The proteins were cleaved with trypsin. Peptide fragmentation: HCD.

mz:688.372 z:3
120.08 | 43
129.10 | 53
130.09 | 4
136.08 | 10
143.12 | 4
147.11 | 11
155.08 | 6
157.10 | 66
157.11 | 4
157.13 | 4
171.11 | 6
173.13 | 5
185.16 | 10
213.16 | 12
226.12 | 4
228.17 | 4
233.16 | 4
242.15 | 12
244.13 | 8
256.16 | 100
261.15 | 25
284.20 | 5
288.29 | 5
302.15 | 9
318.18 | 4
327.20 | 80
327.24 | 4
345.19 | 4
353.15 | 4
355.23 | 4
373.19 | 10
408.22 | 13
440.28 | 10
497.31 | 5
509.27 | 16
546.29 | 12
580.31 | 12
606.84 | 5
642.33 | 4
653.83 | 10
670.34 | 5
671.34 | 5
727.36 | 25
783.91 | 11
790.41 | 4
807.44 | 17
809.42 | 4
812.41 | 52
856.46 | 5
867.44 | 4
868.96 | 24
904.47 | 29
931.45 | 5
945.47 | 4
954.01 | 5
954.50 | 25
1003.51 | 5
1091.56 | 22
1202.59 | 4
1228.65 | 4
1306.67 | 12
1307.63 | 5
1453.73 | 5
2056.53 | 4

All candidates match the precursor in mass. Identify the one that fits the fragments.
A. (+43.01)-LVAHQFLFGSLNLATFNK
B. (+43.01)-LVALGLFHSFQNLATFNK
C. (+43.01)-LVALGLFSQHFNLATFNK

Answer: C

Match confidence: 99%
Marked peaks: imm(F) (120.08), a(1)+ (129.10), y(1)-NH3+ (130.09), VA-CO internal (143.12), y(1)+ (147.11), b(1)+ (157.10), VA internal (171.11), a(2)+ (228.17), ALG internal (242.15), y(2)-NH3+ (244.13), b(2)+ (256.16), y(2)+ (261.15), VAL internal (284.20), GLF internal (318.18), b(3)+ (327.20), ALGL internal (355.23), y(3)+ (408.22), b(4)+ (440.28), b(5)+ (497.31), y(4)+ (509.27), y(9)++ (546.29), y(5)+ (580.31), y(11)++ (653.83), y(12)++ (727.36), y(13)++ (783.91), y(7)-NH3+ (790.41), y(7)+ (807.44), y(14)++ (812.41), y(15)++ (868.96), y(16)++ (904.47), y(17)++ (954.01), y(8)+ (954.50), y(9)+ (1091.56), y(10)-NH3+ (1202.59), y(11)+ (1306.67), y(12)+ (1453.73)